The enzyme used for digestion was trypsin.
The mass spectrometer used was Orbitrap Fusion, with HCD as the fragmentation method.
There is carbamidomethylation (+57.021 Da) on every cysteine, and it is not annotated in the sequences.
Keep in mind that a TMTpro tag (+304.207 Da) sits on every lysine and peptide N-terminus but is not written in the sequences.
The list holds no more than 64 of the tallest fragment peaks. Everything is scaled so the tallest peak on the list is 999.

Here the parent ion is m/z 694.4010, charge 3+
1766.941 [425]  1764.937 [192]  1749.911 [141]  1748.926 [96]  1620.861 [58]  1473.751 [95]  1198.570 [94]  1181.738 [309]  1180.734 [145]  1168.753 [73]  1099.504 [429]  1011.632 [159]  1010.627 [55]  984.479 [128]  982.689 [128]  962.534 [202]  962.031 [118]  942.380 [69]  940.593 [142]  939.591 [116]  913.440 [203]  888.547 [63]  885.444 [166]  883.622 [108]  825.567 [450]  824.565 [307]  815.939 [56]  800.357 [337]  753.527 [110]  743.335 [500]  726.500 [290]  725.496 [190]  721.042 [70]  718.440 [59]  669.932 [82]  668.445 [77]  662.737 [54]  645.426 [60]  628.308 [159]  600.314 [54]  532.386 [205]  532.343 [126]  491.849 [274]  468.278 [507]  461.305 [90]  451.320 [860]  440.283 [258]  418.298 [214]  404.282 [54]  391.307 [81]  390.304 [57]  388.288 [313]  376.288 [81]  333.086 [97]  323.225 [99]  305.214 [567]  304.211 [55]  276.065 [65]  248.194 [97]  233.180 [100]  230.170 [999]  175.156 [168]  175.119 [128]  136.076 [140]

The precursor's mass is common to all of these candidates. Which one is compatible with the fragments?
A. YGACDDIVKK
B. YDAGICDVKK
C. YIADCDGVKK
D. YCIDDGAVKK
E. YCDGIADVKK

Candidate E: YCDGIADVKK. In terms of matched b and y ions, the counts are 8 for A, 9 for B, 8 for C, 9 for D and 15 for E.

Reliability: firm
Peak identities:
y1: 451.320
y2: 883.622
y3: 982.689
y3(2+): 491.849
y5: 1168.753
y7(2+): 669.932
b1: 468.278
b2: 628.308
b3: 743.335
b4: 800.357
b5: 913.440
b6: 984.479
b7: 1099.504
b8: 1198.570
b9(2+): 815.939
y8-H2O(2+): 718.440
a1: 440.283
a2: 600.314
a5: 885.444
internal-CDG: 333.086
imm(Y): 136.076
tag ion: 305.214